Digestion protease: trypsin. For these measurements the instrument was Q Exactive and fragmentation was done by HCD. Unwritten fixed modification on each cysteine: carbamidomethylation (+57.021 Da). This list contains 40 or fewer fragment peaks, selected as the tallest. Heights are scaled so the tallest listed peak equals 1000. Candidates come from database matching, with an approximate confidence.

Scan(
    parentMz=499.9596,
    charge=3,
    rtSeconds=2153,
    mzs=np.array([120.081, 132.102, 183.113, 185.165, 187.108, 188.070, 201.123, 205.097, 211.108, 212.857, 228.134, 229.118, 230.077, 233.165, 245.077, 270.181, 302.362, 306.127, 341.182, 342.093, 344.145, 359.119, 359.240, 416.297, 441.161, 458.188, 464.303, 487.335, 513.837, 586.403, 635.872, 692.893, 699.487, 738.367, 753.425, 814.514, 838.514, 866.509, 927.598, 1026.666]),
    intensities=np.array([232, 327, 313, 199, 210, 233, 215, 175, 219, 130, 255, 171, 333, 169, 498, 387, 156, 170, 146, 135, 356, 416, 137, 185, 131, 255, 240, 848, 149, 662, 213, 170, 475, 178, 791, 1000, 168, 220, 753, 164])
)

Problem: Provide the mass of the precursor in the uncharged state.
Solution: A neutral mass of 1496.857 Da follows from (m/z − 1.00728) × 3.

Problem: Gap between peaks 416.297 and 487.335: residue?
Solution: A gap of 71.038 fits alanine (A), residue mass 71.037.

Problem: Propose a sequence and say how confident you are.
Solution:
- LNDEVIDLVALRK	0.99

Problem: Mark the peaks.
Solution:
mz,ion
814.514,y7
487.335,y4
927.598,y8
586.403,y5
245.077,internal DE
699.487,y6
359.119,internal NDE
344.145,internal DEV
230.077,internal ND
458.188,internal NDEV
228.134,b2
464.303,y8++
211.108,b2-NH3
201.123,internal EV-CO
635.872,y11++
416.297,y3
229.118,internal EV
692.893,y12++
1026.666,y9
513.837,y9++